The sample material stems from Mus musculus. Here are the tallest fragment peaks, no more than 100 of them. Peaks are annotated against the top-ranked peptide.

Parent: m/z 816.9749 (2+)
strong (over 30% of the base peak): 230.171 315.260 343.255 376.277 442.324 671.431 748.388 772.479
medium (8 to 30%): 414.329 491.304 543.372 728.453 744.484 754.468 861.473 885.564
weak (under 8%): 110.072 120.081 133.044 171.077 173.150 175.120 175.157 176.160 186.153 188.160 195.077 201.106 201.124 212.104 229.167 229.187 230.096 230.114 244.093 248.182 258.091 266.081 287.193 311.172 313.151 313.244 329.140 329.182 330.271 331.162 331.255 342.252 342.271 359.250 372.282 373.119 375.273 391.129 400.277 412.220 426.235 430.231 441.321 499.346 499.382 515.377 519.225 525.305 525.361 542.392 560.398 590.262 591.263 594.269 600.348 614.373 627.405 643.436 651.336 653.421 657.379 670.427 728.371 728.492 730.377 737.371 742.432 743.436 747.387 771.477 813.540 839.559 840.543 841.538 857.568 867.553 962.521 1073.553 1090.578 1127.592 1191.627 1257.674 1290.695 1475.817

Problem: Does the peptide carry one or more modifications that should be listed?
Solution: Yes. Mods: a TMT 6/10/11-plex tag on the N-terminus, carbamidomethylation on C8, deamidation on N9 and a TMT 6/10/11-plex tag on K10.

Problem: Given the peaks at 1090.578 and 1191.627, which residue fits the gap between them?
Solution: The gap amounts to 101.049; the matching residue is threonine (T) at residue mass 101.048.

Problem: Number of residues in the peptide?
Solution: The peptide has 10 residues.

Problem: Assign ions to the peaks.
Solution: 133.044 imm. C(cam); 201.124 internal-VT; 212.104 internal-TQ-H2O; 230.096 internal-PC(cam)-CO; 230.114 internal-TQ; 230.171 intact tag; 258.091 internal-PC(cam); 311.172 internal-VTQ-H2O; 313.151 internal-TQT-H2O; 315.260 a(1)+; 329.182 internal-VTQ; 331.162 internal-TQT; 343.255 b(1)+; 359.250 y(1)-NH3+; 373.119 internal-PC(cam)N(deam); 376.277 y(1)+; 414.329 a(2)+; 430.231 internal-VTQT; 442.324 b(2)+; 491.304 y(2)+; 515.377 a(3)+; 525.361 b(3)-H2O+; 543.372 b(3)+; 643.436 a(4)+; 651.336 y(3)+; 653.421 b(4)-H2O+; 671.431 b(4)+; 730.377 y(4)-H2O+; 744.484 a(5)+; 748.388 y(4)+; 754.468 b(5)-H2O+; 772.479 b(5)+; 857.568 a(6)+; 861.473 y(5)+; 867.553 b(6)-H2O+; 885.564 b(6)+; 962.521 y(6)+; 1073.553 y(7)-NH3+; 1090.578 y(7)+; 1191.627 y(8)+; 1257.674 b(9)+; 1290.695 y(9)+

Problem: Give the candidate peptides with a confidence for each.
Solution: (tmt)-LVTQTIPC(cam)N(deam)K(tmt), probability 0.99

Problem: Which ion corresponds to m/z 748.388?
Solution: Peak at m/z 748.388, assigned y(4)+: the last 4 residues (PCNK), charge 1+.